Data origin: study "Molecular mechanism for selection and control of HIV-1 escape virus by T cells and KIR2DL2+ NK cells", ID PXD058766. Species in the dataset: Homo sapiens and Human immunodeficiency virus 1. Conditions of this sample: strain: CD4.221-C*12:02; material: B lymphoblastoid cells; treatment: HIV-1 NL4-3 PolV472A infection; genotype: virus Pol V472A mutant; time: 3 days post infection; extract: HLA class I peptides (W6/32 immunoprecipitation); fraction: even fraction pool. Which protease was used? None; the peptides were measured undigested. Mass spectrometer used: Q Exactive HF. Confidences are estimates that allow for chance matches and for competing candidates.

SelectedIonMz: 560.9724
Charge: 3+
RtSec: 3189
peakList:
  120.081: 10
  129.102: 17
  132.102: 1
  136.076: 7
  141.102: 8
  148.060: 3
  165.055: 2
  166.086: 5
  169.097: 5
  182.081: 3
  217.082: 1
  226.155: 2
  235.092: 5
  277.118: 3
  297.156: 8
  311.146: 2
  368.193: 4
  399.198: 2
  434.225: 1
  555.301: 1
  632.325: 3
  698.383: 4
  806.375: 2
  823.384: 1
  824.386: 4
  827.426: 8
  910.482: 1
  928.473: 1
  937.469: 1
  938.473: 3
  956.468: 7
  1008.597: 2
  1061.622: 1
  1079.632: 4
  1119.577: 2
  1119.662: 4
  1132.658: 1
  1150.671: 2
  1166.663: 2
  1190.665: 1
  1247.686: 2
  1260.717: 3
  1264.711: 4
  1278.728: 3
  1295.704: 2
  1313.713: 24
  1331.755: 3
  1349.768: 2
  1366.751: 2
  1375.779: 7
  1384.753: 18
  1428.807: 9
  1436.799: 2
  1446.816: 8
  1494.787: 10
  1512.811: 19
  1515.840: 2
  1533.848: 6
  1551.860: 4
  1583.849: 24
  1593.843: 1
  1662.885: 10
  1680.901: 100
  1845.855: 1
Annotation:
148.060  y1 +E
235.092  y2 +S
434.225  y4 +KA
632.325  y6 +PT
1313.713  y12
1384.753  y13 +A
1512.811  y14 +Q
1583.849  y15 +A
169.097  b2 +PA
297.156  b3 +Q
368.193  b4 +A
1247.686  b12
1375.779  b13 +K
1446.816  b14 +A
1533.848  b15 +S
217.082  y2-H2O
1295.704  y12-H2O
1366.751  y13-H2O
1428.807  b14-H2O
1515.840  b15-H2O
141.102  a2
555.301  precursor-NH3+++
1680.901  precursor
226.155  int(PK)
Putative peptide: PAQAPKRTQAPTKASE (prob. 99%)
Calculated monoisotopic mass: 1679.8955 Da; Matched intensity: 64%; From protein: Large ribosomal subunit protein eL29 (RPL29, P47914); Residues: 144-159